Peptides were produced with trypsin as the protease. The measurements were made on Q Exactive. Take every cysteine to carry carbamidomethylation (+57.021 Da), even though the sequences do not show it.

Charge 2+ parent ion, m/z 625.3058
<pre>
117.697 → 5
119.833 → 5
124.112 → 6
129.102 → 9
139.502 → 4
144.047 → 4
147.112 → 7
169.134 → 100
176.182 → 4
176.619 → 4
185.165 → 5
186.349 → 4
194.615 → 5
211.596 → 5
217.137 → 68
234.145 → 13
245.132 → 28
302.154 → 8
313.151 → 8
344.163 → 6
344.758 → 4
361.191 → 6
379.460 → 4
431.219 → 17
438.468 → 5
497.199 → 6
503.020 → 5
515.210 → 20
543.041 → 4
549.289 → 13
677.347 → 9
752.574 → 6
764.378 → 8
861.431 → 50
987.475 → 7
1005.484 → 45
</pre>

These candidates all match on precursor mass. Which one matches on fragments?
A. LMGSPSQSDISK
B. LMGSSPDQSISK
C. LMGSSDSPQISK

A (LMGSPSQSDISK).

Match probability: 99%
Fragment assignments:
m/z 147.112: y1+
m/z 234.145: y2+
m/z 549.289: y5+
m/z 677.347: y6+
m/z 764.378: y7+
m/z 861.431: y8+
m/z 431.219: y8++
m/z 1005.484: y10+
m/z 245.132: b2+
m/z 302.154: b3+
m/z 129.102: y1-H2O+
m/z 987.475: y10-H2O+
m/z 217.137: a2+
m/z 313.151: internal PSQ
m/z 515.210: internal PSQSD